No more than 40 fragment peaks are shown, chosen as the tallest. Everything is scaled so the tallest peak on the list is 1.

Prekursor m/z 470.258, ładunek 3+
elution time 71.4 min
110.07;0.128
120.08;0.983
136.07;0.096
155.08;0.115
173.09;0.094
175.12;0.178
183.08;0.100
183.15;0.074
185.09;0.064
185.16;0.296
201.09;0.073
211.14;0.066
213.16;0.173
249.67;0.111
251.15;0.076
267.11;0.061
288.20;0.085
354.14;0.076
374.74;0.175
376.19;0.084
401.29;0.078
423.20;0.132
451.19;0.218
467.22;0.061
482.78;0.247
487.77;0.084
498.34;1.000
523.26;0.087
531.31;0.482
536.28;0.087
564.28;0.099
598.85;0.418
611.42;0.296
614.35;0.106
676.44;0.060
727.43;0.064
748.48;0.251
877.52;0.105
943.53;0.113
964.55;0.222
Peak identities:
ion	m/z
y1	175.12
y2	288.20
y3	401.29
y4	498.34
y4++	249.67
y5	611.42
y6	748.48
y6++	374.74
y7	877.52
y8	964.55
y8++	482.78
y9++	531.31
b2	201.09
b2-H2O	183.08
a2	173.09
internal LP-CO	183.15
internal PS	185.09
internal LP	211.14
internal HL	251.15
internal EH	267.11
internal SEH	354.14
internal PSEH	451.19
internal SEHL	467.22
internal PSEHL	564.28
immonium H	110.07
immonium F	120.08
Candidate sequences:
  EAFPSEHLPLLR - 99%
PTMs: none
Chemical formula: C65H101N17O18
Bonds covered: 10 of 11
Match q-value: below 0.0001
Protein: RRP12 HEAT domain-containing protein (TGME49_202980, S8GNM8)
Precursor neutral mass: 1407.752 Da
Order not fixed by the main ion series: E1-A2

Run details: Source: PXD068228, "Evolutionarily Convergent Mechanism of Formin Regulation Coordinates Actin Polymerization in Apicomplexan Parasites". The material is from Toxoplasma gondii ME49. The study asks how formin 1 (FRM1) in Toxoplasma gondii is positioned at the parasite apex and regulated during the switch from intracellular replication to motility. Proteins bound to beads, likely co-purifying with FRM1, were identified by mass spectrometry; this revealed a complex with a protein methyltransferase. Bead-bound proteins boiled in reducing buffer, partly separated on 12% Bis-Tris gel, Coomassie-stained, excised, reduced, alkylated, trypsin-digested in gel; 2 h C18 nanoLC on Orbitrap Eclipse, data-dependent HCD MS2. Sample conditions: strain: ME49; extract: in-gel tryptic digest. The proteins underwent trypsin digestion. Run on Orbitrap Eclipse.